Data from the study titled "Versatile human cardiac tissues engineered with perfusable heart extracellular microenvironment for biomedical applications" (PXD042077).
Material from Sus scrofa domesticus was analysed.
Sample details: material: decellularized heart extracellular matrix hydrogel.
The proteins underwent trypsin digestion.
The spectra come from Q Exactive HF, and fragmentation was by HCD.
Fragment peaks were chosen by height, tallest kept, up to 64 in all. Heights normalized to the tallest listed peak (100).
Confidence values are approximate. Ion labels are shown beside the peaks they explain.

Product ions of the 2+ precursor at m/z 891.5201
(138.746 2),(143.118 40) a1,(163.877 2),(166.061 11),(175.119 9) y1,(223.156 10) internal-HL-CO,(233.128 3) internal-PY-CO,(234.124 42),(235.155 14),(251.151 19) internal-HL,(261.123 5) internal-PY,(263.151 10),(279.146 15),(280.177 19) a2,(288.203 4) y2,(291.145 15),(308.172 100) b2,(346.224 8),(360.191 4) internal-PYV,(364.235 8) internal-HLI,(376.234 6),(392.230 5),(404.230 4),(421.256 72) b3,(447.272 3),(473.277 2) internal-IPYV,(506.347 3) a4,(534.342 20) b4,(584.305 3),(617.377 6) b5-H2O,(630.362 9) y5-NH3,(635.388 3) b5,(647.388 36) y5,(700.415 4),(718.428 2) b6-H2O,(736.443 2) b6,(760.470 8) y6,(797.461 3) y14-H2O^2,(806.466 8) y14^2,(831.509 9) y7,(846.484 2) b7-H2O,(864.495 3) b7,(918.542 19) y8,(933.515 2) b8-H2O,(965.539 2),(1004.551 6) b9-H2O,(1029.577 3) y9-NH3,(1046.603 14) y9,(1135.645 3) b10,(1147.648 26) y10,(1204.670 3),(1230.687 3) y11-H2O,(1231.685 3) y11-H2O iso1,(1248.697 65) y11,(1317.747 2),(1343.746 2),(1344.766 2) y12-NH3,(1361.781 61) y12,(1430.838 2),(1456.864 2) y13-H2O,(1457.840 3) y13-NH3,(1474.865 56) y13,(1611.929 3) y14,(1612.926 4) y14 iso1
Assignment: (+57.02)-IHLITTQSAIPYVLR (0.85); or something else (0.15)
Modifications: carbamidomethylation on the N-terminus
Calculated mass: 1781.0200 Da
Precursor mass error: +3.2 ppm
Cleavages seen: 12 of 14
Order not fixed by the main ion series: P11-V13